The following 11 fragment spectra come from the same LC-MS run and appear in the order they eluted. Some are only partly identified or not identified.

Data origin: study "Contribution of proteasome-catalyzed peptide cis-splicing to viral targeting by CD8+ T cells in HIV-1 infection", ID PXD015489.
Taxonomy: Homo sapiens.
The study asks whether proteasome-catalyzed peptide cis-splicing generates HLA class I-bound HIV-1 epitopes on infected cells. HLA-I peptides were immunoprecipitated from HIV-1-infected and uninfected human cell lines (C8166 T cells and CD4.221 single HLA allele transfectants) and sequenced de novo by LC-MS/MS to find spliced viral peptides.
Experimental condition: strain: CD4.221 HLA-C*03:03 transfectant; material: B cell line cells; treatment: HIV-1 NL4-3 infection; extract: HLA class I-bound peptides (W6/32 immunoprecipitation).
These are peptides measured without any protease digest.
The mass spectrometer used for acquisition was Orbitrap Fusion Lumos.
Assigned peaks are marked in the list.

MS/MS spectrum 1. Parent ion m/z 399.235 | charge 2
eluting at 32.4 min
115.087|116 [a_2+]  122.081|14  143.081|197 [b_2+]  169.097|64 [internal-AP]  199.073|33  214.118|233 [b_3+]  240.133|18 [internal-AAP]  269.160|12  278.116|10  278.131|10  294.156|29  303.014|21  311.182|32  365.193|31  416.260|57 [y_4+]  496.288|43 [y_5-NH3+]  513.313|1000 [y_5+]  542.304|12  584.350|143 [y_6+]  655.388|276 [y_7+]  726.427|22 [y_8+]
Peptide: AAAAPRAVA (prob. 0.95)
Precursor neutral mass: 796.455 Da

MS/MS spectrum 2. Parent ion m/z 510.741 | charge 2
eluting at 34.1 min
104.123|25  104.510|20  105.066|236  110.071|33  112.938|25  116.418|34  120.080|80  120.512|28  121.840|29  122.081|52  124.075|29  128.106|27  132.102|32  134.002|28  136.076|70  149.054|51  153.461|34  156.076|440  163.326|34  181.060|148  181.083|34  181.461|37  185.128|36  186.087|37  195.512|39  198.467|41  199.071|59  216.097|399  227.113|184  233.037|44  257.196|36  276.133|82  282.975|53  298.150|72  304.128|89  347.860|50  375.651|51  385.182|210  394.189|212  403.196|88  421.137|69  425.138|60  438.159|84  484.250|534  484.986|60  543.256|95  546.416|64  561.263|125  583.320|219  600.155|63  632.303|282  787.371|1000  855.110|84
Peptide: none found
Precursor neutral mass: 1019.467 Da

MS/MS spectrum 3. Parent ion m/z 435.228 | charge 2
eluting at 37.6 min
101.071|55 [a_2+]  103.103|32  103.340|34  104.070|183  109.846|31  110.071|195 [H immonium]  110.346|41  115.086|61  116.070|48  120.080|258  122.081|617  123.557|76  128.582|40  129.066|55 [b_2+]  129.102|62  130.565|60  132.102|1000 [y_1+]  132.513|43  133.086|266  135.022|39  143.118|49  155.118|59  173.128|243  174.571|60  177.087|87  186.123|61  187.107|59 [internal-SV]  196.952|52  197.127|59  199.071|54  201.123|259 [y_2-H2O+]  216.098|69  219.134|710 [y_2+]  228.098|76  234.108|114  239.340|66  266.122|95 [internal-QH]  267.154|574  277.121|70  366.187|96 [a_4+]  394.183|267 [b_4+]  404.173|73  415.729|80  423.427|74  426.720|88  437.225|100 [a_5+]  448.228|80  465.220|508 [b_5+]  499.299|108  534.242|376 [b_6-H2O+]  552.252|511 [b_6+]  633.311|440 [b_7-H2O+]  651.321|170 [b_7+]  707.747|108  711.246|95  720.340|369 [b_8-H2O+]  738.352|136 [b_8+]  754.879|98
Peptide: GAQHASVSL (prob. 0.98)
Precursor neutral mass: 868.441 Da

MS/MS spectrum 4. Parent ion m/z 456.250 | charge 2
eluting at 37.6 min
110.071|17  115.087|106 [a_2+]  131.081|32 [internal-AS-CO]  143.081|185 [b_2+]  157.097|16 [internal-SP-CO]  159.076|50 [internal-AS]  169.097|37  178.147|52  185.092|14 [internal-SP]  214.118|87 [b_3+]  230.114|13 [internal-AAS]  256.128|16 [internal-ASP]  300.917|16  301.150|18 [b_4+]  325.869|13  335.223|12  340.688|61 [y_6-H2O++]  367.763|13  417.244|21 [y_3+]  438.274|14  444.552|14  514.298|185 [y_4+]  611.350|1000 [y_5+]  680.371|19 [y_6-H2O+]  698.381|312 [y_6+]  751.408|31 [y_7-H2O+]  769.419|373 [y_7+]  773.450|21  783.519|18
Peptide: AAASPPREL (prob. 0.98)
Precursor neutral mass: 910.485 Da

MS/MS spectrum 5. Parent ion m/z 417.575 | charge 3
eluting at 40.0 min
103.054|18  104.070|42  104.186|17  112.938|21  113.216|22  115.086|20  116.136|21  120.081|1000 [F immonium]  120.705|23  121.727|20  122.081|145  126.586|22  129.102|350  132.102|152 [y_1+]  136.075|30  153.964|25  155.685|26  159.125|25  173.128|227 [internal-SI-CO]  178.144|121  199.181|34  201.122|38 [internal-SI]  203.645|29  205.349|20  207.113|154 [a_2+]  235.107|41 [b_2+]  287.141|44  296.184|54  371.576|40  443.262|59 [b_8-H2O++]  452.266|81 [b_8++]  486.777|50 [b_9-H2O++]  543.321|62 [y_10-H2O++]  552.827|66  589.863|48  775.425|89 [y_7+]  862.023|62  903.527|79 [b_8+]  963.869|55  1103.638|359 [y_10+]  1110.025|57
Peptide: FSIKNKKGSEL (prob. 0.85)
Precursor neutral mass: 1249.703 Da

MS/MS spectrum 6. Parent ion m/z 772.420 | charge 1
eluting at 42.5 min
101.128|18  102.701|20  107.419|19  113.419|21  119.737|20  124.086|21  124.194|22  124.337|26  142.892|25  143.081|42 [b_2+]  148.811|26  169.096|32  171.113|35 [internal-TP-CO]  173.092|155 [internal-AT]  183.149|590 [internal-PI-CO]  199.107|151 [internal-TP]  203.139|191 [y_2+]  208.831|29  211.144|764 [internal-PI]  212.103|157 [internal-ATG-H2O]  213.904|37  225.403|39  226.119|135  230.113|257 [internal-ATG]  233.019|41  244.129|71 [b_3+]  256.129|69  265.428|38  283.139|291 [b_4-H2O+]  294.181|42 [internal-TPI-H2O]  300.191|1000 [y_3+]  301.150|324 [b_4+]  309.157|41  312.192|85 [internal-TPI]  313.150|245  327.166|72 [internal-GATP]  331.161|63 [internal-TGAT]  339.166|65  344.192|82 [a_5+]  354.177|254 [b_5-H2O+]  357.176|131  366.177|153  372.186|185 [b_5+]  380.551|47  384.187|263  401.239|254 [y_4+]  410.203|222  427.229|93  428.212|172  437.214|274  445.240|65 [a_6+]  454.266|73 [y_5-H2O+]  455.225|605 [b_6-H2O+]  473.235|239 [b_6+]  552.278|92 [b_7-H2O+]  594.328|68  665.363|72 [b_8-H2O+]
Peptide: AATGATPIA (prob. 0.98)
Precursor neutral mass: 771.413 Da

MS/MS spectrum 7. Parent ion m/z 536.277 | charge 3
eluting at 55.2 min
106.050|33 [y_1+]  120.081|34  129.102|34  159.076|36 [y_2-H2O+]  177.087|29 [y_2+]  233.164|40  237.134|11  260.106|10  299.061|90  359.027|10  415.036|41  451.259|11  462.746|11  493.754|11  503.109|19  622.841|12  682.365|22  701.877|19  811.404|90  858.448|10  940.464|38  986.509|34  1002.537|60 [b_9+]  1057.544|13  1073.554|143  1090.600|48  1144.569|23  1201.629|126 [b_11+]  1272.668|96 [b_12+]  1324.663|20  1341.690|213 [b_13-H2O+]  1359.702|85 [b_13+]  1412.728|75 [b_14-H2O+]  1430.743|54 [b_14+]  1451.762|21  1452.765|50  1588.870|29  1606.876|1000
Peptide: KSPAYRDLAAQASAAS (prob. 0.90)
Precursor neutral mass: 1605.809 Da

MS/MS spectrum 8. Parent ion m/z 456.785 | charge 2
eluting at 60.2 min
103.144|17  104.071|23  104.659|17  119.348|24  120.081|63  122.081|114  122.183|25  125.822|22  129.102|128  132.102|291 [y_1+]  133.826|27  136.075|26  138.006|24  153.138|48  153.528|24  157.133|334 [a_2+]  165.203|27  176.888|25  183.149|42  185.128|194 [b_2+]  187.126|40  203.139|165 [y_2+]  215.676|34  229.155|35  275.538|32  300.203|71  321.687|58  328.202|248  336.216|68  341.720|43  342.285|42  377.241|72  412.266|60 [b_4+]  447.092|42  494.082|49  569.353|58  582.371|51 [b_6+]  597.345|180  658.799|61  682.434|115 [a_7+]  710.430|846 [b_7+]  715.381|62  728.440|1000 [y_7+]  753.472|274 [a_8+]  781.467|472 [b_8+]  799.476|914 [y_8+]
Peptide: LAARIGQAL (prob. 0.95)
Precursor neutral mass: 911.555 Da

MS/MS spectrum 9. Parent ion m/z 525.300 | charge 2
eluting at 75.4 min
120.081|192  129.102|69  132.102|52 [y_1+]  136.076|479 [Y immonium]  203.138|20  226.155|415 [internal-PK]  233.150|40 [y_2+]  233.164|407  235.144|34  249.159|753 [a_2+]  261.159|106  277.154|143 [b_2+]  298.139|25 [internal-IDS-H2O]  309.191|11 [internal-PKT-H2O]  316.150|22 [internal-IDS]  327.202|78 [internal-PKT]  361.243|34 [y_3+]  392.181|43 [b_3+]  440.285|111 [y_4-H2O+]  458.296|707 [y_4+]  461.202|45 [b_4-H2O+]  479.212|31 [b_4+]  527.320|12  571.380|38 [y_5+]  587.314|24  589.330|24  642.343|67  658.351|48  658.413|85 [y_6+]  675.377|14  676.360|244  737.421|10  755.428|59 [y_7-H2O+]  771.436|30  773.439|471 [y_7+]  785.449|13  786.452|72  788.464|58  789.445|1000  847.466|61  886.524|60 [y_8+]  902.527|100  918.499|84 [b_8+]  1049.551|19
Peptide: YIDSIPKTL (prob. 0.99)
Precursor neutral mass: 1048.585 Da

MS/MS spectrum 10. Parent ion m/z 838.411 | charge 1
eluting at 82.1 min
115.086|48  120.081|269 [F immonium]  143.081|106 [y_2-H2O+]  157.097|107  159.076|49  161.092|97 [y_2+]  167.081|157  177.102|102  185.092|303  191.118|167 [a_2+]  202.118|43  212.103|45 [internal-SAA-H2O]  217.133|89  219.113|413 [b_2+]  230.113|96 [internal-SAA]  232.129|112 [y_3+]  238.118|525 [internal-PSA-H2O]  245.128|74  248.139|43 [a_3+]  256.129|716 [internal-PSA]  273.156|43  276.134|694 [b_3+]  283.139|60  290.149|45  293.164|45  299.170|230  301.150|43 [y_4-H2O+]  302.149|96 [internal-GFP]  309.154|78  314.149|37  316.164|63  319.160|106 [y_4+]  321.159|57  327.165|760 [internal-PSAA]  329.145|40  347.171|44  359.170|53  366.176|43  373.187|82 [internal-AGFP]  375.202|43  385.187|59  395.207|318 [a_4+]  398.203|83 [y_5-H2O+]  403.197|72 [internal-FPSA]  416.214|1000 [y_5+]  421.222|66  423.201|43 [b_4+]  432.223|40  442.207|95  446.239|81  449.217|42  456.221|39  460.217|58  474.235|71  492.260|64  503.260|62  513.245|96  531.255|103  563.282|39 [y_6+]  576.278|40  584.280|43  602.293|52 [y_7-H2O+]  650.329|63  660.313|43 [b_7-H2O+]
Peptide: FAGFPSAAA (prob. 0.95)
Precursor neutral mass: 837.404 Da

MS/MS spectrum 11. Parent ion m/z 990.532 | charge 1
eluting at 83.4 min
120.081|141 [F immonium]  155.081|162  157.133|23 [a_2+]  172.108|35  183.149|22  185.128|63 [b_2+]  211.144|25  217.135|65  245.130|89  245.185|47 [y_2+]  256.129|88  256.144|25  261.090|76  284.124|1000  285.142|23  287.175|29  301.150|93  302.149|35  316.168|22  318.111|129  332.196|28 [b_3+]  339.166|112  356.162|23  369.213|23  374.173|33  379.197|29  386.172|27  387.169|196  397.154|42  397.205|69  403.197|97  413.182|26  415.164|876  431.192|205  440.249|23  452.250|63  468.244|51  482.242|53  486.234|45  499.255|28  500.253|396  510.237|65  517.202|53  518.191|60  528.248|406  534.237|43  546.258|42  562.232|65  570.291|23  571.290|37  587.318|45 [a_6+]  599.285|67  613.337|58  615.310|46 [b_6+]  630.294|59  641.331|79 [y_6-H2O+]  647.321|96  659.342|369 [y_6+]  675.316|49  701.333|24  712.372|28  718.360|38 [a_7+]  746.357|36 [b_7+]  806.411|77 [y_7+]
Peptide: LAFPGEMLL (prob. 0.85)
Precursor neutral mass: 989.525 Da